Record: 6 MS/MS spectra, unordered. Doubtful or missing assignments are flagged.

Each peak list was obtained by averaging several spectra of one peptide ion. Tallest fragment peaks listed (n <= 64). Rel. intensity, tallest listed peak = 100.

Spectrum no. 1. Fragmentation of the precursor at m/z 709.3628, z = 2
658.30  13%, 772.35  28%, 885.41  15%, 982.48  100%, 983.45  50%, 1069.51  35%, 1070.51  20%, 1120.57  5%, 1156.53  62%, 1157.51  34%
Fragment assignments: 658.30 (y5) | 772.35 (y6 +N) | 885.41 (y7 +L) | 982.48 (y8 +P) | 1069.51 (y9 +S) | 1156.53 (y10 +S) | 983.45 (y8 isotope) | 1070.51 (y9 isotope) | 1157.51 (y10 isotope)
Matches:
* NFSSPLNQLQNR | very strong, 99%
Calculated mass: 1416.7110 Da | Residues the ladder does not order: N1-F2, Q8-R12

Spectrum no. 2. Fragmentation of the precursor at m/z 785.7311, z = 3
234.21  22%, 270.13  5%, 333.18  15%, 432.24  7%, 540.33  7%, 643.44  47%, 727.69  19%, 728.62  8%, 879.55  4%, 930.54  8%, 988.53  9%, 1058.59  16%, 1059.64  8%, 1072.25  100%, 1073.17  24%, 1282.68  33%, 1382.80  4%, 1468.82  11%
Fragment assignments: 234.21 (y2 +SK) | 333.18 (y3 +V) | 643.44 (y7) | 930.54 (y10 +ESA) | 1058.59 (y12 +AG) | 1282.68 (y14 +HS) | 1468.82 (y16 +SV) | 1072.25 (y24²⁺) | 1059.64 (y12 isotope)
Matches:
* LVSGATDGSVSVHSAGESAPAAAVSK | strong, 90%
Calculated mass: 2354.1714 Da | Residues the ladder does not order: L1-V2, S3-V10, S11-V12, H13-S14, A15-G16, E17-A19, P20-A23, S25-K26

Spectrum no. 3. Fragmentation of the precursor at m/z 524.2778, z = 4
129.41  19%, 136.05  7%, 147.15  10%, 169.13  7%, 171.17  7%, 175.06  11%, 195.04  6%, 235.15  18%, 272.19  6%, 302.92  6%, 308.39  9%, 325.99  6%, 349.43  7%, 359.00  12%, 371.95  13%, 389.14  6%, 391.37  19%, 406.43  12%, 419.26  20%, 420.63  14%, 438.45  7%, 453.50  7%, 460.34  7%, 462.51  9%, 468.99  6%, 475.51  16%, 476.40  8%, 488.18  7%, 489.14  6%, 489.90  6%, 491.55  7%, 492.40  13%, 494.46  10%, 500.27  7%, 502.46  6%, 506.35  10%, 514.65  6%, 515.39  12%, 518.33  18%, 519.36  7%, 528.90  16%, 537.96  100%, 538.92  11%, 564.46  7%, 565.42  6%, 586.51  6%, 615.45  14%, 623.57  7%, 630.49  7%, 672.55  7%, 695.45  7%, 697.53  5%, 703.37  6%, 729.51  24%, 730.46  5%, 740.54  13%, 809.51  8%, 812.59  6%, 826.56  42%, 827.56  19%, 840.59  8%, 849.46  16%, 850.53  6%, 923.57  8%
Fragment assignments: 175.06 (y1 +R) | 272.19 (y2 +P) | 419.26 (y3 +F) | 518.33 (y4 +V) | 615.45 (y5 +P) | 308.39 (y5²⁺) | 672.55 (y6 +G) | 729.51 (y7 +G) | 826.56 (y8 +P) | 923.57 (y9 +P) | 462.51 (y9²⁺) | 235.15 (b2 +PH) | 809.51 (b7) | 537.96 (b10²⁺ +PPA) | 359.00 (b10³⁺) | 391.37 (b11³⁺ +P) | 740.54 (b15²⁺) | 500.27 (y4-H2O) | 528.90 (b10-H2O²⁺) | 519.36 (y4 isotope) | 730.46 (y7 isotope) | 827.56 (y8 isotope)
Matches:
* PHHGSHRPPAPPPGGPVFPR | very strong, 99%
Calculated mass: 2093.0820 Da | Residues the ladder does not order: P1-H2, H3-R7, P8-A10

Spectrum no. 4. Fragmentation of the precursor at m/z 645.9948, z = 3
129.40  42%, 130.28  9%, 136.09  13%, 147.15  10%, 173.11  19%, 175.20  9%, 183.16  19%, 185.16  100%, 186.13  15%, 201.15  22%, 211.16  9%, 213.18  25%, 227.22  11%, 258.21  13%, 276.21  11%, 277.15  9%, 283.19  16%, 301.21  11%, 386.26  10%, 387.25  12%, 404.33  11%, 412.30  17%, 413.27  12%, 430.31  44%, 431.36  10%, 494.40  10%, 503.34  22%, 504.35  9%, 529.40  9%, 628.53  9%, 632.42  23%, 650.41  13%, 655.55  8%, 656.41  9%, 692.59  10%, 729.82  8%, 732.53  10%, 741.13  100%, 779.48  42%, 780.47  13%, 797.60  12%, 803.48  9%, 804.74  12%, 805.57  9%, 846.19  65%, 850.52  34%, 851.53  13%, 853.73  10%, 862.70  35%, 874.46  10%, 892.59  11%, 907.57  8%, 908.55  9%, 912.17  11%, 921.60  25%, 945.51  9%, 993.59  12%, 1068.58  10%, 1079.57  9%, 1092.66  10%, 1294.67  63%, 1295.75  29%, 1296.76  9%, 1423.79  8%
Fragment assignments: 147.15 (y1 +K) | 276.21 (y2 +E) | 404.33 (y3 +Q) | 503.34 (y4 +V) | 632.42 (y5 +E) | 779.48 (y6 +F) | 850.52 (y7 +A) | 921.60 (y8 +A) | 1068.58 (y9 +F) | 1294.67 (y11 +PE) | 1423.79 (y12 +E) | 862.70 (y15²⁺ +N[+0.9840]GK) | 912.17 (y16²⁺ +V) | 213.18 (b2 +LV) | 258.21 (y2-H2O) | 386.26 (y3-H2O) | 387.25 (y3-NH3) | 185.16 (a2) | 504.35 (y4 isotope) | 780.47 (y6 isotope) | 851.53 (y7 isotope) | 1295.75 (y11 isotope)
Matches:
* LVN[+0.9840]GKEPEFAAFEVQEK | very strong, 99%
Calculated mass: 1934.9626 Da | Residues the ladder does not order: N3-K5, P7-E8

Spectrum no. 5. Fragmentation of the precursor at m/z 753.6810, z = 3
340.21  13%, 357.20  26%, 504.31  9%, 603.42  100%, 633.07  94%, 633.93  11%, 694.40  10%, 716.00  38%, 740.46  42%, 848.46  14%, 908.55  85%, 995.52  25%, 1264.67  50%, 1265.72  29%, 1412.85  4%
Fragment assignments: 603.42 (y6) | 740.46 (y7 +H) | 908.55 (y9 +PA) | 1264.67 (y13) | 633.07 (y13²⁺) | 340.21 (b3 +NPQ) | 848.46 (b7) | 995.52 (b8 +F) | 694.40 (b6-NH3) | 716.00 (y20³⁺ or b13-H2O²⁺) | 1265.72 (y13 isotope)
Matches:
* NPQNEQHFPGSDPAHGSANVR | strong, 90%
Calculated mass: 2258.0213 Da | Residues the ladder does not order: N1-Q3, N4-H7, P9-D12, P13-A14, G16-R21

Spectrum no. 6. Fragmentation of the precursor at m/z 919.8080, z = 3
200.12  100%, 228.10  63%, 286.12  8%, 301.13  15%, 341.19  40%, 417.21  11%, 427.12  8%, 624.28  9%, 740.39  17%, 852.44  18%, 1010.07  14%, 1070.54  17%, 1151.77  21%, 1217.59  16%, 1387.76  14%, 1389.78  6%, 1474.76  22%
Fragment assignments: 852.44 (y8) | 427.12 (y8²⁺) | 1070.54 (y10 +FA) | 1217.59 (y11 +F) | 1387.76 (y13 +GL) | 1474.76 (y14 +S) | 1151.77 (y22²⁺) | 228.10 (b2 +NL) | 341.19 (b3 +L) | 1010.07 (b19²⁺) | 301.13 (y3-H2O) | 624.28 (b6-H2O) | 200.12 (a2)
Matches:
* NLLN[+0.9840]GEVSDLQVSGLFFAIGHEPATK | moderate, 65%
* NLLNGEVSDLQ[+0.9840]VSGLFFAIGHEPATK | very weak, 25%
Same sequence; the site is what is uncertain.

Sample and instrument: Sample: Zea mays. Tandem mass spectra were obtained by HCD. Fragments were measured at unit resolution, so match them within 0.5 m/z.